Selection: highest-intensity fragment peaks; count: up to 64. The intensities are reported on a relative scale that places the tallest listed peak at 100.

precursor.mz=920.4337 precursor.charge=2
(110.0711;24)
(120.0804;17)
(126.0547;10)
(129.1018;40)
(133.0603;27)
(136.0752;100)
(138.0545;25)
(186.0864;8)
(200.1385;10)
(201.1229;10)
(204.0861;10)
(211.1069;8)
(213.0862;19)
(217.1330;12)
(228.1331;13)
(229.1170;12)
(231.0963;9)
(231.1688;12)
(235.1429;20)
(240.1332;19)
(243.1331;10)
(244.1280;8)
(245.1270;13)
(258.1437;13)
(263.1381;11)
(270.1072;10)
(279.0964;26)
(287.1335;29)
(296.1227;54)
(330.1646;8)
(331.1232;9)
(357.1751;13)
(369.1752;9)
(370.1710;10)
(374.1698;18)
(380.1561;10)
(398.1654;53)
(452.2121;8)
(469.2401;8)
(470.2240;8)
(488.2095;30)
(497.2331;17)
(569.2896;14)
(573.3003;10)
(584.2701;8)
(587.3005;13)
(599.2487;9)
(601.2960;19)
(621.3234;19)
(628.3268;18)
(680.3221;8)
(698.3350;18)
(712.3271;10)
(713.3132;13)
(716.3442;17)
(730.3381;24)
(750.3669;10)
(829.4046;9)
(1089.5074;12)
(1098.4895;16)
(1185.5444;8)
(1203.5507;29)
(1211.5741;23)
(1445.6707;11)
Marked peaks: 133.0603: y_1 +N; 296.1227: y_2 +Y; 258.1437: b_2 +EK; 587.3005: b_5 +TEV; 716.3442: b_6 +E; 1089.5074: b_9 +PFE; 1203.5507: b_10 +N; 1445.6707: b_12 +IE; 279.0964: y_2-NH3; 240.1332: b_2-H2O; 470.2240: b_4-H2O; 569.2896: b_5-H2O; 698.3350: b_6-H2O; 1185.5444: b_10-H2O; 330.1646: int(TEV); 357.1751: int(ENI); 374.1698: int(EPF); 488.2095: int(PFEN); 601.2960: int(PFENI); 730.3381: int(PFENIE); 120.0804: Imm-F; 136.0752: Imm-Y
Peptide candidates:
  EKTEVEPFENIEVYN | 0.99
Calculated mass: 1838.8574 Da
Precursor mass error: -2.5 ppm
Bond coverage: 8 of 14
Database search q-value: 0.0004
Protein's organism: Homo sapiens
Precursor neutral mass: 1838.853 Da

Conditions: Biological source: Homo sapiens. HLA class I (W6/32) and class II (Tü39, L243) peptide complexes immunoaffinity purified from tissue; peptides analysed by reversed-phase nanoLC-MS/MS on LTQ Orbitrap, five technical replicates per sample; Proteome Discoverer search, unspecific cleavage, 5% FDR. Sample preparation did not include digestion with a protease. MS2 spectra: HCD, acquired on LTQ Orbitrap.